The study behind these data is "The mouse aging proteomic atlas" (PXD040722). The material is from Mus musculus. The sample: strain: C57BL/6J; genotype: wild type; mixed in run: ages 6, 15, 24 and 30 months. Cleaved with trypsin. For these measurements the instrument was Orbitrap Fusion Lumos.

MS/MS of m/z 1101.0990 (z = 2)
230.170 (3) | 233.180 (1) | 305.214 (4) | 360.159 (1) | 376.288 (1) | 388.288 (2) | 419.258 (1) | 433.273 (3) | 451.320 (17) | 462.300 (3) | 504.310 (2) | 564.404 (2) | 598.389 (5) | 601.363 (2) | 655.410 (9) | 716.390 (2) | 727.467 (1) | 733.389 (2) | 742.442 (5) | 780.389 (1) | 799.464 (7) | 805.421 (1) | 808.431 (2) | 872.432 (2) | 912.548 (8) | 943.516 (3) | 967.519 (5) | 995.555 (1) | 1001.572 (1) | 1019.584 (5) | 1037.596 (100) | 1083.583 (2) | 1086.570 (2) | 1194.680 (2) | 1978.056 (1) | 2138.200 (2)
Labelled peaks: 451.32 = y(1)+, 564.40 = y(2)+, 727.47 = y(3)+, 1194.68 = y(7)+, 433.27 = b(1)+, 504.31 = b(2)+, 780.39 = b(4)+, 716.39 = b(4)-CH4SO+, 943.52 = b(6)-CH4SO+, 305.21 = tag ion
Sequences that fit:
  [+304.2071]-QAM[+15.9949]ELNPQNQYLK[+304.2071] [good]
PTMs: a TMTpro tag on the N-terminus, oxidation on M3 and a TMTpro tag on K13; Chemical formula: C84[13C]14H159N21[15N]4O29S; Calculated mass: 2200.1807 Da; Precursor error: +1.2 ppm; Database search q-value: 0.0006; Protein: Interferon-induced protein with tetratricopeptide repeats 3 (Ifit3, Q64345); Residues: 198-210